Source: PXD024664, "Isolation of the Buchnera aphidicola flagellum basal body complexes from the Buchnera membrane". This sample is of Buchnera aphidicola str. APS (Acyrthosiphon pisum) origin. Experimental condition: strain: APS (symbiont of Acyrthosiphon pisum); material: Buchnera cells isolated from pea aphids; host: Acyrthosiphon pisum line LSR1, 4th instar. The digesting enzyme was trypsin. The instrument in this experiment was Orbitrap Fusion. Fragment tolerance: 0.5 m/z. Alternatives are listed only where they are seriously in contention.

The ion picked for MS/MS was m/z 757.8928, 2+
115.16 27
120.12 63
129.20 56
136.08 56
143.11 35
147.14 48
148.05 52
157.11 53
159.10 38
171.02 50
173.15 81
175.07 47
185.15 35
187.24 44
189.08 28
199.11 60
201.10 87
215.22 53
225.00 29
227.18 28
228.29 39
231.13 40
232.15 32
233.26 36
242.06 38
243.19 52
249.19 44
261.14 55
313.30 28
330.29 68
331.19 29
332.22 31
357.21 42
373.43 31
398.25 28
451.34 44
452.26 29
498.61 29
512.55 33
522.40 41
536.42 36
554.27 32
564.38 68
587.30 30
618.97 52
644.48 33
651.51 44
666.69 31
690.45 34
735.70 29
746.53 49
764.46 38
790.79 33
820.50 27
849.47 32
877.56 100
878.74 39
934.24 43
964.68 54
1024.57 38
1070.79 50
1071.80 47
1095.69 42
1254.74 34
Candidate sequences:
1. AIEHLSLIM(+15.99)TELE (prob. 99%)
Modified residues: oxidation on M9
Elemental formula: C66H111N15O23S
Calculated monoisotopic mass: 1513.7698 Da
Matched intensity: 22%
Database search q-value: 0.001
Protein match: Phosphocarrier protein HPr (ptsH, Q9WXI5)
Location: 73-85
Precursor neutral mass: 1513.771 Da
Peak assignments:
115.16 27 unknown
120.12 63 unknown
129.20 56 unknown
136.08 56 unknown
143.11 35 unknown
147.14 48 unknown
148.05 52 y1
157.11 53 a2
159.10 38 unknown
171.02 50 unknown
173.15 81 unknown
175.07 47 unknown
185.15 35 b2
187.24 44 unknown
189.08 28 unknown
199.11 60 unknown
201.10 87 unknown
215.22 53 unknown
225.00 29 unknown
227.18 28 unknown
228.29 39 unknown
231.13 40 unknown
232.15 32 unknown
233.26 36 unknown
242.06 38 unknown
243.19 52 unknown
249.19 44 unknown
261.14 55 y2
313.30 28 unknown
330.29 68 unknown
331.19 29 unknown
332.22 31 unknown
357.21 42 unknown
373.43 31 unknown
398.25 28 unknown
451.34 44 b4
452.26 29 unknown
498.61 29 unknown
512.55 33 unknown
522.40 41 unknown
536.42 36 unknown
554.27 32 unknown
564.38 68 b5
587.30 30 unknown
618.97 52 unknown
644.48 33 unknown
651.51 44 b6
666.69 31 unknown
690.45 34 unknown
735.70 29 unknown
746.53 49 unknown
764.46 38 b7
790.79 33 unknown
820.50 27 unknown
849.47 32 unknown
877.56 100 b8
878.74 39 b8 13C
934.24 43 unknown
964.68 54 unknown
1024.57 38 b9
1070.79 50 unknown
1071.80 47 unknown
1095.69 42 unknown
1254.74 34 b11